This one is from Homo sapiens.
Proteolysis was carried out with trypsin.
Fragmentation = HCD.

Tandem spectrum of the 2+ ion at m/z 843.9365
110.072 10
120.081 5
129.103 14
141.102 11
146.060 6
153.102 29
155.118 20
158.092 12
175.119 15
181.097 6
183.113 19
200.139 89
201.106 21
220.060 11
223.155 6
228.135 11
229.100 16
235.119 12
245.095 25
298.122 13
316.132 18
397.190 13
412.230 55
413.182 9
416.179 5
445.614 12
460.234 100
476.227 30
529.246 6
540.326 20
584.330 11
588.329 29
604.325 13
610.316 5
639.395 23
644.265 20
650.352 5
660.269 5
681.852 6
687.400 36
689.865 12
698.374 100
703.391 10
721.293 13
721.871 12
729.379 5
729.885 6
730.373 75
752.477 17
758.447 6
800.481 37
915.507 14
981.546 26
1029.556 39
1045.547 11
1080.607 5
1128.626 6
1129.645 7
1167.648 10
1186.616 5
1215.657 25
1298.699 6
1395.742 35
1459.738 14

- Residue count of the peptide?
  The peptide has 15 residues.

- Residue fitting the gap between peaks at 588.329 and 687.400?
  Subtraction gives 99.071, which matches the residue mass of valine (V) (99.068).

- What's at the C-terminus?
  R (arginine).

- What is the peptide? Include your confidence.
  #1 NIPM[+15.9949]SVNDIVKPGMR (confident, 99%)

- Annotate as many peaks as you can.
  y1-NH3+ 158.092; y1+ 175.119; a2+ 200.139; b2+ 228.135; internal-PM[+15.9949] 245.095; internal-SVND 416.179; y4+ 460.234; y5+ 588.329; internal-PM[+15.9949]SVND 660.269; y12++ 681.852; y6+ 687.400; y13-CH4SO++ 698.374; y13-NH3++ 721.871; y13++ 730.373; y7+ 800.481; y8+ 915.507; y9+ 1029.556; y10+ 1128.626; y11+ 1215.657; y13-CH4SO+ 1395.742; y13+ 1459.738

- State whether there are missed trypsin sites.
  No site was missed.